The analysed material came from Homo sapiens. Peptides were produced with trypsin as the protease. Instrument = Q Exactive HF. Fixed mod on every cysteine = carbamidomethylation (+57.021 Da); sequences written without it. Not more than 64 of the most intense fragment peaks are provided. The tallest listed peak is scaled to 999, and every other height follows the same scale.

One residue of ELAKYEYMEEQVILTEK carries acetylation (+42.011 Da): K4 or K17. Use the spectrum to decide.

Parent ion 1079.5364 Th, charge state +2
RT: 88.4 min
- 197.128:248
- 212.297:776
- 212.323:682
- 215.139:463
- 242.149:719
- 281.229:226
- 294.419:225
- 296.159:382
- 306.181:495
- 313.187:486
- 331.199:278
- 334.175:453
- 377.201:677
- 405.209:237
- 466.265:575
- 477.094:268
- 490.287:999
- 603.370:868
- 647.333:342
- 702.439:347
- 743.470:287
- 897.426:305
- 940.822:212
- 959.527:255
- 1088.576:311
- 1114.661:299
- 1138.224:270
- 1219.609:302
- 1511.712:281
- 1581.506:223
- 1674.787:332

Localization to K4 is in line with y3 at 377.201, y4 at 490.287 and y5 at 603.370; localization to K17 is not. Assigned site K4: ELAK(ac)YEYMEEQVILTEK.

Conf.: 99%
Fragment assignments: 215.139 [a2], 242.149 [AK(ac) internal], 296.159 [b3-H2O], 306.181 [K(ac)Y-CO internal], 334.175 [K(ac)Y internal], 377.201 [y3], 405.209 [AK(ac)Y internal], 466.265 [b4-H2O], 490.287 [y4], 603.370 [y5], 647.333 [b5], 702.439 [y6], 959.527 [y8], 1088.576 [y9], 1219.609 [y10], 1511.712 [y12], 1674.787 [y13]